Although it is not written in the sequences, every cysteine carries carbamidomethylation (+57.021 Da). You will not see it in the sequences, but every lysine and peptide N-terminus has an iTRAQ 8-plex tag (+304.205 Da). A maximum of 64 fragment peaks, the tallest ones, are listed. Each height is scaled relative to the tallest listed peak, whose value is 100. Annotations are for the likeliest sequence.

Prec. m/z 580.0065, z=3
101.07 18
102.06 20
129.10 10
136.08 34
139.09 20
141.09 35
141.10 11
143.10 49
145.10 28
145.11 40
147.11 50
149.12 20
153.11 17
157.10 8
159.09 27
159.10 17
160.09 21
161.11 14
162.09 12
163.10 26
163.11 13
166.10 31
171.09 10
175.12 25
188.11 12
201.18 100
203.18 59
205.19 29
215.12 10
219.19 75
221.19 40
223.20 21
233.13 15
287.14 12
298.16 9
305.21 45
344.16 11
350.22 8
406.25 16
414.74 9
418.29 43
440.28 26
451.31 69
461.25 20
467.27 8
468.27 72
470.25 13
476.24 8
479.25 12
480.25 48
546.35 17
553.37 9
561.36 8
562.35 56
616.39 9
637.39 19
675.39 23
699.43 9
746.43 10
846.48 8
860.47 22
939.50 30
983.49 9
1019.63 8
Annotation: 451.31 y1 +K; 637.39 y2 +W; 418.29 b1 +L; 546.35 b2 +Q; 675.39 b3 +E; 746.43 b4 +A; 860.47 b5 +N; 101.07 immonium Q; 102.06 immonium E; 159.09 immonium W; 305.21 intact tag
Peptide matches:
1. LQEANLQWK, probability 90%
Molecular formula: C65[13C]14H128N20[15N]2O21 | Calculated monoisotopic mass: 1737.0035 Da | Cleavages seen: 7 of 8 | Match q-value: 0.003 | From protein: Large ribosomal subunit protein bL28 (rpmB, B0JLJ8) | Position in protein: 28-36 | Taxon: Microcystis aeruginosa | Measured neutral mass: 1736.998 Da

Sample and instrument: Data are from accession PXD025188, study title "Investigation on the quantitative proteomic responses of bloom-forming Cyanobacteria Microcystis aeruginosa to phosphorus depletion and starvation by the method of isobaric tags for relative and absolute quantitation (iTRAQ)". Sampled organism(s): Microcystis aeruginosa. Sample conditions: strain: FACHB-905; material: cells; medium: BG-11 with varied phosphorus; time: 7 days; mixed conditions: phosphorus 5.4 mg/L (2 replicates), 0.054 mg/L (3 replicates), 0 mg/L (3 replicates); fraction: SCX fraction 8. Protease for the digest: trypsin. The instrument in this experiment was Q Exactive HF; ions were fragmented by HCD.